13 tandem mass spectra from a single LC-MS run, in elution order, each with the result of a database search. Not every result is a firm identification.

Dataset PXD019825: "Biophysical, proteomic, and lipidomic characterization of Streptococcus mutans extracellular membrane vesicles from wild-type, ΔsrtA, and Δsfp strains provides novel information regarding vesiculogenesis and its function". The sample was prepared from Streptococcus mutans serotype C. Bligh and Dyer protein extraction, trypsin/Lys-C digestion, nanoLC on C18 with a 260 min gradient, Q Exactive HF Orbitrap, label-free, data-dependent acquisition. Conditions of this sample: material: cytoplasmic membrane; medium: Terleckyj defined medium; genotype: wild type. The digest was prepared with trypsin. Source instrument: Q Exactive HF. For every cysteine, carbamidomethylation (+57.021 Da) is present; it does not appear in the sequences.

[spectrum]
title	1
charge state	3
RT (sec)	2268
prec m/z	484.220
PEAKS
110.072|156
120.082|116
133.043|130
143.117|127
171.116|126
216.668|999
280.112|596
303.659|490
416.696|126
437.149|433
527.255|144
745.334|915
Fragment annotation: {"y4": 527.255, "y6": 745.334, "b3": 437.149, "a1": 133.043, "a2": 280.112, "Imm-H": 110.072, "Imm-F": 120.082}
Proposed peptides:
1) CFEVAVSMNHEK [0.90]
Matched intensity: 57% | Protein match: Ribonuclease 3 (rnc, Q8DT66) | Residues: 192-203 | Stretches of unproven order: C1-E3, V4-V6, S7-M8, N9-K12

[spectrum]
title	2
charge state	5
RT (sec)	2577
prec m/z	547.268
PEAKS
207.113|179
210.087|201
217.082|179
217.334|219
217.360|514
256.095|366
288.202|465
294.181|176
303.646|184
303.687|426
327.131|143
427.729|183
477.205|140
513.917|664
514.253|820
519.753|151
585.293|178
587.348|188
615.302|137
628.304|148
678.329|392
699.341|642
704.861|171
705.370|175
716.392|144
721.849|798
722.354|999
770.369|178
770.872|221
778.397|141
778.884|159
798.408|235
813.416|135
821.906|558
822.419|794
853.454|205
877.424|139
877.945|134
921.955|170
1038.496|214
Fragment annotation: {"y2": 294.181, "y5": 628.304, "y6": 699.341, "y7": 798.408, "y11++": 615.302}
Proposed peptides:
1) TTDSAGKEIKPEMDSDKTVANGYFK [0.60]

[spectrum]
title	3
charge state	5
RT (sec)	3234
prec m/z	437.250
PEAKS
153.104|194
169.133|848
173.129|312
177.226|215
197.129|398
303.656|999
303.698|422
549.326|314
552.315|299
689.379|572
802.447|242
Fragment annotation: {"y4": 552.315, "y5": 689.379, "y6": 802.447, "y9++": 549.326}
Proposed peptides:
1) EKELSQSLGLPVVIHYNKK [0.60]

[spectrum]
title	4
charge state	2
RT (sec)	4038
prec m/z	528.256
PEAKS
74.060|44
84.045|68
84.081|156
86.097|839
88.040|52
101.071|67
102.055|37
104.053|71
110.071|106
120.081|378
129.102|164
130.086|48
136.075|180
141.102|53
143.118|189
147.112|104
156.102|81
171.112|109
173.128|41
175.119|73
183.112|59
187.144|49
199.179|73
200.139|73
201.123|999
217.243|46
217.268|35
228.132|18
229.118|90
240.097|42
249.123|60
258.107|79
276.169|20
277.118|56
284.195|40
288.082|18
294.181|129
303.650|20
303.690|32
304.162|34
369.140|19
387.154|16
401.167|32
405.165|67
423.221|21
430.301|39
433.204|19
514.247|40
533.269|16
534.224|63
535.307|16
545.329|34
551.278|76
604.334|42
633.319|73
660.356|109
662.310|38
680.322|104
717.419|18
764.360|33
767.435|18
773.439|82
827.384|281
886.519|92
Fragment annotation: {"y1": 147.112, "y2": 294.181, "y3": 423.221, "y4": 551.278, "y5": 680.322, "y6": 827.384, "b2": 229.118, "y1-H2O": 129.102, "y1-NH3": 130.086, "y2-H2O": 276.169, "y4-H2O": 533.269, "y5-H2O": 662.310, "a1": 88.040, "a2": 201.123, "int(EQ-H2O)": 240.097, "int(FE-CO)": 249.123, "int(EQ)": 258.107, "int(FE)": 277.118, "Imm-E-H2O": 84.045, "Imm-K-NH3": 84.081, "Imm-L/I": 86.097, "Imm-Q": 101.071, "Imm-E": 102.055, "Imm-F": 120.081}
Proposed peptides:
1) DIFEQEFK [0.99]
Matched intensity: 63% | Protein match: Cell cycle protein GpsB (gpsB, Q8DVL1) | Residues: 10-17 | Stretches of unproven order: D1-I2
Probable second peptide in the scan: AVLIDDGLIK/2 at m/z 528.82, with b2 171.112, b3 284.195, y4 430.301, y5 545.329, y6 660.356, y7 773.439, y8 886.519

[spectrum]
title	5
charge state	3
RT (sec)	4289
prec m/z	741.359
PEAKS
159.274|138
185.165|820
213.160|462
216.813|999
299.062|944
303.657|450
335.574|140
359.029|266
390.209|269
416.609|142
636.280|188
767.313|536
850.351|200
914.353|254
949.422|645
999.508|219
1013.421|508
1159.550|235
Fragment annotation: {"y4": 390.209, "y6": 636.280, "y7": 767.313, "y8": 914.353, "y9": 1013.421, "b2": 213.160, "b9": 999.508, "y8-CH4SO": 850.351, "y9-CH4SO": 949.422, "a2": 185.165}
Proposed peptides:
1) LVETQDAKNPIVM[+15.9949]MMDSGAR [0.85]
Matched intensity: 55% | Protein match: DNA-directed RNA polymerase subunit beta' (rpoC, Q8DS47) | Residues: 717-736 | Stretches of unproven order: L1-V2, E3-N9, P10-I11, M15-D16, S17-R20

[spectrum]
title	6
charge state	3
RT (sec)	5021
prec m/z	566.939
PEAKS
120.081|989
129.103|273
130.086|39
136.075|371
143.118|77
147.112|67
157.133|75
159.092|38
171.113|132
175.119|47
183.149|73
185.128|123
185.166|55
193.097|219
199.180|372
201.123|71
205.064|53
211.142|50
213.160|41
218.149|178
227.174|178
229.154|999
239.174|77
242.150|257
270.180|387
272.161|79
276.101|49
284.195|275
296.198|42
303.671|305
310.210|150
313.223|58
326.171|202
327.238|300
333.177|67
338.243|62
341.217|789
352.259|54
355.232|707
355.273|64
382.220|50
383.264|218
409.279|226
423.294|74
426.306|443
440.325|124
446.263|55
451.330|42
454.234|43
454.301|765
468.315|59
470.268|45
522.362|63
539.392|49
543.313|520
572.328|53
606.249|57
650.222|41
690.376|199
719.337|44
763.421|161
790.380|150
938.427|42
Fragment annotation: {"y1": 147.112, "y2": 218.149, "y3": 333.177, "y4": 446.263, "y5": 543.313, "y5++": 272.161, "y6": 690.376, "y1-H2O": 129.103, "y1-NH3": 130.086, "y2-NH3": 201.123, "a2": 193.097, "int(AGM[+15.9949])": 276.101, "int(PLD)": 326.171, "Imm-F": 120.081, "Imm-Y": 136.075}
Proposed peptides:
1) GYAGM[+15.9949]VEGDIFPLDAK [0.90]
Matched intensity: 28% | Protein match: ATP-dependent 6-phosphofructokinase (pfkA, Q8DTX6) | Residues: 40-55 | Stretches of unproven order: G1-I10

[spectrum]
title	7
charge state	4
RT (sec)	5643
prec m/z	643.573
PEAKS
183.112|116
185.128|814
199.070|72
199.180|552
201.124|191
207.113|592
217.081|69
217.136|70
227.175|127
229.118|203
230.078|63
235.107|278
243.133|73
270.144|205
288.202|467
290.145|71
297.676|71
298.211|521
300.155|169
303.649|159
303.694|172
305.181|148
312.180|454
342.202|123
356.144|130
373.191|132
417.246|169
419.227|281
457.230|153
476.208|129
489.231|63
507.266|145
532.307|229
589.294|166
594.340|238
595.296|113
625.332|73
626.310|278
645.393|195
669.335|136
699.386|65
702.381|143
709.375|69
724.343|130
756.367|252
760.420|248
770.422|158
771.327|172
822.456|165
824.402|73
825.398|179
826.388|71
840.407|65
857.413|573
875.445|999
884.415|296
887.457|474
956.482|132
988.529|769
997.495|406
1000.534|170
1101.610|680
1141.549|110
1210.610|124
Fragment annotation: {"y2": 312.180, "y5": 669.335, "y6": 756.367, "y7": 857.413, "y8": 956.482, "y10": 1141.549, "b2": 217.081, "b2-H2O": 199.070}
Proposed peptides:
1) ESISSDNIPM[+15.9949]KLVNAVTSIEDHR [0.90]
Matched intensity: 12% | Protein match: Penicillin-binding protein PBP1A (pbp1a, A0AAX1K0V0) | Residues: 102-124 | Stretches of unproven order: E1-S2, I3-V13, N14-A15, I19-D21, H22-R23
Probable second peptide in the scan: AILIDDILNTGK/2 at m/z 643.37, with b2 185.128, b3 298.211, y3 305.181, y4 419.227, y5 532.307, y6 645.393, y7 760.420, y8 875.445, y9 988.529, y10 1101.610

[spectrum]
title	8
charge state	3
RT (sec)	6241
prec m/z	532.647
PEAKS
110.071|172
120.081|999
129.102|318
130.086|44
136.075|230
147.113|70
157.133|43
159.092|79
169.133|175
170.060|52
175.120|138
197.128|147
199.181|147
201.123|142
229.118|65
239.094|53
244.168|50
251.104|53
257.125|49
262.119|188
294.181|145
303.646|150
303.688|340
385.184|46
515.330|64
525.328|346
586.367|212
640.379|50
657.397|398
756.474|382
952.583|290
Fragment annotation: {"y1": 175.120, "y4": 515.330, "y5": 586.367, "y6": 657.397, "y7": 756.474, "y9": 952.583, "y10++": 525.328, "b3": 262.119, "y6-NH3": 640.379, "int(VP-CO)": 169.133, "int(VP)": 197.128, "int(AAN)": 257.125, "int(VPP)": 294.181, "Imm-F": 120.081}
Proposed peptides:
1) GGFVSVPPVVAANLLR [0.99]
Matched intensity: 64% | Protein match: UDP-N-acetylglucosamine--N-acetylmuramyl-(pentapeptide) pyrophosphoryl-undecaprenol N-acetylglucosamine transferase (murG, Q8DVE2) | Residues: 103-118 | Stretches of unproven order: G1-F3, V4-V6, P8-V9, N13-L15

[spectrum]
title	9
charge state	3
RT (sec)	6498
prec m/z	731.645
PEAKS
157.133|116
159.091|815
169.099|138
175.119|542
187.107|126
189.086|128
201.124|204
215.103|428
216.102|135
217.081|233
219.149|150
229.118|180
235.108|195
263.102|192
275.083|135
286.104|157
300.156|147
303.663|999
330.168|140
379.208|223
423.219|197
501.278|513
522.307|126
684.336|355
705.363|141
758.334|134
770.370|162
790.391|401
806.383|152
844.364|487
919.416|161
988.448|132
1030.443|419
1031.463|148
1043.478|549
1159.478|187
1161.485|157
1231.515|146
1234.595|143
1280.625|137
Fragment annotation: {"y3": 423.219, "y5": 684.336, "y6": 844.364, "y7": 1030.443, "y8": 1159.478, "b2": 215.103, "a2": 187.107, "int(DLA)": 300.156, "Imm-W": 159.091}
Proposed peptides:
1) VDLADSTCTAEWCNFFEK [0.90]
Matched intensity: 31% | Protein match: Ribosome biogenesis GTPase A (ylqF, A0AAX1K581) | Residues: 61-78 | Stretches of unproven order: V1-D2, L3-A10, N14-F15, F16-K18

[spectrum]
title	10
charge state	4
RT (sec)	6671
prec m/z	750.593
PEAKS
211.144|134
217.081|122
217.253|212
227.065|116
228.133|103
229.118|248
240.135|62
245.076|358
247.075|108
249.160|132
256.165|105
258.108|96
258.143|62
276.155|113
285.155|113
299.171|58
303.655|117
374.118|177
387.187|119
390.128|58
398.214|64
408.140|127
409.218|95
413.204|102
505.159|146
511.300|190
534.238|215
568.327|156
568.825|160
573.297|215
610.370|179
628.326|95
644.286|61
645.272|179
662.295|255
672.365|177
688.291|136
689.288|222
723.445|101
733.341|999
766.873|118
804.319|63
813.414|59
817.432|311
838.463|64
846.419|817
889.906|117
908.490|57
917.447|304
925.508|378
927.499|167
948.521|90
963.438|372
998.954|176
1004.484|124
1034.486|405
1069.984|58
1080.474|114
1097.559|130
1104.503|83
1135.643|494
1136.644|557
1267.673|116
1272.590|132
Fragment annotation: {"y2": 276.155, "y4": 534.238, "y5": 662.295, "y6": 733.341, "y7": 846.419, "y8": 917.447, "y9": 1004.484, "b2": 229.118, "y2-H2O": 258.143, "y3-H2O": 387.187, "y5-H2O": 644.286, "y5-NH3": 645.272, "int(AIA)": 256.165, "int(DEE)": 374.118, "int(MDEE)": 505.159}
Proposed peptides:
1) LDMDEEIAYIKEQMGDNSAIAQEEEK [0.90]
Matched intensity: 33% | Protein match: Methionine--tRNA ligase (metG, A0AAX1K2M5) | Residues: 521-546 | Stretches of unproven order: L1-D2, M3-N17, E25-K26

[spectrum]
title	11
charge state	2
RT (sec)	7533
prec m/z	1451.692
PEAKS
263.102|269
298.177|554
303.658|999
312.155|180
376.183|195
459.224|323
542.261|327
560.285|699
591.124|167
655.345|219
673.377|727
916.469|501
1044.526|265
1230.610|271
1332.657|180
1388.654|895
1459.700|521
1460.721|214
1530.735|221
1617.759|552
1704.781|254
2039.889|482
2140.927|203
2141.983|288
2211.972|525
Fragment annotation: {"y6": 673.377, "y8": 916.469, "y9": 1044.526, "y10": 1230.610, "y12": 1388.654, "y13": 1459.700, "y14": 1530.735, "y15": 1617.759, "y16": 1704.781, "y19": 2039.889, "y20": 2140.927, "y21": 2211.972, "b2": 263.102, "b3": 376.183, "b4-H2O": 459.224}
Proposed peptides:
1) FDLTTIATGDYSSAAGTWQNELGDQLK [0.90]
Matched intensity: 62% | Stretches of unproven order: F1-D2, T4-I6, G9-Y11, G16-T17, N20-E21, L22-K27

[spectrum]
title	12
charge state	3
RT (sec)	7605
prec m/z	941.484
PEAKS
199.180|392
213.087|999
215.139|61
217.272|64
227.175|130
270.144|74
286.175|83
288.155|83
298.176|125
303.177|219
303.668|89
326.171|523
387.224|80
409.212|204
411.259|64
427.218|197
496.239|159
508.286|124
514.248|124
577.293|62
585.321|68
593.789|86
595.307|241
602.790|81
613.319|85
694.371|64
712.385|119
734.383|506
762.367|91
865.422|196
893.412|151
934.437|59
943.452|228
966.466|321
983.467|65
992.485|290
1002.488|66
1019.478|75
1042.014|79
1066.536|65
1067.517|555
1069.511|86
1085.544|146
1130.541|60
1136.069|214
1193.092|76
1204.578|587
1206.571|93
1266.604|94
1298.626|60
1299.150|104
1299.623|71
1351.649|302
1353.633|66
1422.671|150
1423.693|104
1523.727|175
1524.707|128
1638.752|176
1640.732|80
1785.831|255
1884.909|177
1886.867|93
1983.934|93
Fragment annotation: {"y3": 409.212, "y4": 508.286, "y6": 734.383, "y7": 865.422, "y8": 966.466, "y9": 1067.517, "y10": 1204.578, "y10++": 602.790, "y11": 1351.649, "y12": 1422.671, "y13": 1523.727, "y13++": 762.367, "y14": 1638.752, "y15": 1785.831, "y15++": 893.412, "y16": 1884.909, "y17": 1983.934, "y17++": 992.485, "y18++": 1042.014, "y19++": 1085.544, "y20++": 1136.069, "y23++": 1298.626, "b2": 227.175, "y10-H2O++": 593.789, "y16-NH3++": 934.437, "y17-H2O++": 983.467, "a2": 199.180, "int(PD)": 213.087, "int(IT)": 215.139, "int(TSV-H2O)": 270.144, "int(SVV)": 286.175, "int(TSV)": 288.155, "int(LPD)": 326.171, "int(TSVV)": 387.224, "int(PDIT)": 427.218, "int(PDITS)": 514.248, "int(PDITSV)": 613.319}
Proposed peptides:
1) ILPDITSVVVFDTAFHTTMPEVAYR [0.99]
Matched intensity: 74% | Protein match: Acetate kinase (ackA, Q8DS57) | Residues: 136-160 | Stretches of unproven order: P3-I5, P20-E21, A23-R25

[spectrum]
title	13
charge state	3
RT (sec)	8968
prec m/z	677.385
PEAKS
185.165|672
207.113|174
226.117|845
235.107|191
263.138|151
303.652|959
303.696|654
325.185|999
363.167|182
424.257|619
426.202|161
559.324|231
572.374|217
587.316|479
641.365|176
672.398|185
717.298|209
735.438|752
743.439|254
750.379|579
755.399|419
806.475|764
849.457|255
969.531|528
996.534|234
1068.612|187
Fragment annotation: {"y5": 572.374, "y6": 735.438, "y7": 806.475, "y8": 969.531, "y9": 1068.612, "a2": 185.165, "int(VPQ)": 325.185, "int(YAQ)": 363.167, "int(VPQV)": 424.257, "int(VYY)": 426.202, "int(PQVVY)": 587.316, "int(PQVVYY)": 750.379}
Proposed peptides:
1) LVPQVVYYVYAYAQLLK [0.90]
Matched intensity: 55% | Protein match: Threonine synthase (IGS65_007990, A0AAX1K1Z2) | Residues: 234-250 | Stretches of unproven order: L1-Y8, A13-K17